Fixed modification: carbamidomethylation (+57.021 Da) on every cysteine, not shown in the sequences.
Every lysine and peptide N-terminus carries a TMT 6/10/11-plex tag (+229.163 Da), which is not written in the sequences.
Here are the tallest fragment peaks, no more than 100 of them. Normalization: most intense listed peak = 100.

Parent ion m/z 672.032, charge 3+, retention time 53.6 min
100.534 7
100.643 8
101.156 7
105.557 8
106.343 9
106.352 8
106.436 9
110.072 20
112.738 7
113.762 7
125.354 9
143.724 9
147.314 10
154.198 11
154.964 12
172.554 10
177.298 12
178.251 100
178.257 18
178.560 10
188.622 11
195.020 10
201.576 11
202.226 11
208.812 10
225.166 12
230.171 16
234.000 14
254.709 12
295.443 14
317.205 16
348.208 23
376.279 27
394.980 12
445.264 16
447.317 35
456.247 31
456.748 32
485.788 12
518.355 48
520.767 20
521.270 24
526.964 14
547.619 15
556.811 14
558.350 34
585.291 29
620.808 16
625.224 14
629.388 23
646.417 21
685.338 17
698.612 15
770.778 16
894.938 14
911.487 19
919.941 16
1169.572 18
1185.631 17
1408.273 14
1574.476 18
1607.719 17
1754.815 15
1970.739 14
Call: SQIHTDEEAQQAAK
Match confidence: 99%
Chemical formula: C79[13C]8H142N22[15N]2O30 | Calculated mass: 2013.0533 Da | Bond coverage: 12 of 13 | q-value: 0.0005 | Source protein: Lysine--tRNA ligase (lysS, B8FZE8) | Residues: 324-337 | Taxon: Desulfitobacterium hafniense | Termini: one end was not made by the enzyme
Fragment annotation: 110.072 imm H, 230.171 intact tag, 317.205 b1, 348.208 b4^2, 376.279 y1, 445.264 b2, 447.317 y2, 456.247 b6^2, 456.748 b6^2 iso1, 518.355 y3, 520.767 b7^2, 521.270 b7^2 iso1, 558.350 b3, 585.291 b8^2, 620.808 b9^2, 629.388 y4-NH3, 646.417 y4, 911.487 b6, 1169.572 b8

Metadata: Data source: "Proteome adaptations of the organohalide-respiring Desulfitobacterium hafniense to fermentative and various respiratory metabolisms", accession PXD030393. Organism(s): Desulfitobacterium hafniense DCB-2. Recorded for this sample: strain: DCB-2; material: cells; extract: OFF-Gel peptide fraction; fraction: 03. enzyme=trypsin. The peptide ions were fragmented by HCD; the mass spectrometer was Orbitrap Fusion Lumos.